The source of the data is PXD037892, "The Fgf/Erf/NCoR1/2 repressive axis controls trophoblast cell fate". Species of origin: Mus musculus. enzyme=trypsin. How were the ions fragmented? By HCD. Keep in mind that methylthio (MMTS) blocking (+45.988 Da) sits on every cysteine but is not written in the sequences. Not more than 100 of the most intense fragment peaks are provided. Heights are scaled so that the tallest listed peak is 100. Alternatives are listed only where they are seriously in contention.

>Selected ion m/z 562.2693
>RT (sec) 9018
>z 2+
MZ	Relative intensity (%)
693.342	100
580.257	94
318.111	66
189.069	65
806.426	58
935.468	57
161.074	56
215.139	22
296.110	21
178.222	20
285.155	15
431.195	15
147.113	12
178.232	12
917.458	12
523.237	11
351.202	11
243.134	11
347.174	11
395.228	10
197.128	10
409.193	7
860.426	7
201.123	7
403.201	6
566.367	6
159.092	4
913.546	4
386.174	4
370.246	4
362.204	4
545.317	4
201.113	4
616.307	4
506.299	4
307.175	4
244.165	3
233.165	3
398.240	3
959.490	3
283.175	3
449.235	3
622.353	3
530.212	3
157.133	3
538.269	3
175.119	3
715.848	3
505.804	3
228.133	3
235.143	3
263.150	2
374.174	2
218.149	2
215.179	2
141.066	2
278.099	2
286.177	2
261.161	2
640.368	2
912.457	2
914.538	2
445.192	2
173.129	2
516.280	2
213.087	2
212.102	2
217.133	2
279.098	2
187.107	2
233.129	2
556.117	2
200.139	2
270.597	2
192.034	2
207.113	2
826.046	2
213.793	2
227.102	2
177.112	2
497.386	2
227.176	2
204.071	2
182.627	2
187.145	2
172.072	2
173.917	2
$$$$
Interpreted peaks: 147.113 is y1 | 161.074 is a2 | 172.072 is internal GN | 189.069 is b2 | 200.139 is internal NL-CO | 215.139 is internal EI-CO | 227.176 is internal IL | 228.133 is internal NL | 243.134 is internal EI | 278.099 is y2-H2O | 285.155 is internal LGN | 296.110 is y2 | 318.111 is b3 | 347.174 is y6 2+ | 374.174 is internal MEI | 398.240 is internal ILGN | 403.201 is a4 | 409.193 is y3 | 431.195 is b4 | 523.237 is y4 | 580.257 is y5 | 693.342 is y6 | 806.426 is y7 | 917.458 is y8-H2O | 935.468 is y8
Candidate peptides:
1. GMEILGNLCK (prob. 0.99)
Formula: C46H82N12O14S3 | Calculated monoisotopic mass: 1122.5236 Da | Explained intensity: 75% | Cleavages seen: 8 of 9 | Taxon: Mus musculus | Order not shown by the fragments: G1-M2